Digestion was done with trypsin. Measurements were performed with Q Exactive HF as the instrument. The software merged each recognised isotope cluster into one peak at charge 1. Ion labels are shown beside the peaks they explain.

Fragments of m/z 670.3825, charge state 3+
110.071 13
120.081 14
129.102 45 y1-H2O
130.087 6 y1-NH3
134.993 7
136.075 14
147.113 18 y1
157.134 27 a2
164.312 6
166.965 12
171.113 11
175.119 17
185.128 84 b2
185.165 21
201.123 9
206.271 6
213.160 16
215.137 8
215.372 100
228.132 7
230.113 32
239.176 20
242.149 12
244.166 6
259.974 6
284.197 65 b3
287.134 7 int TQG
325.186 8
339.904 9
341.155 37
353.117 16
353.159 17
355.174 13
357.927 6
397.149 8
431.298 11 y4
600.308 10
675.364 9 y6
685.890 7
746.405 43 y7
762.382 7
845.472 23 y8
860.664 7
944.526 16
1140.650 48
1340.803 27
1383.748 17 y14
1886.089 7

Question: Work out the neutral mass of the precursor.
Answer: 2008.126 Da, which is the difference m/z − 1.00728 multiplied by 3.

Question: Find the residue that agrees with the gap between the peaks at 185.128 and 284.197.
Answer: The match is valine (V): gap 99.069, residue mass 99.068.

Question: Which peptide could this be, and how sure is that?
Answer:
1. IAVITQGADPVVVAEDGKVK, probability 99%

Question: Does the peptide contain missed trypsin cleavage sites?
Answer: Cleavage did not occur after K18; the total is 1.

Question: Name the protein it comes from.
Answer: Adenosine kinase (LOC100838929, I1IBR3), residues 261 to 280.

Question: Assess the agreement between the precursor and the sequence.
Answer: The error is +2.6 ppm, given a calculated m/z of 670.3808.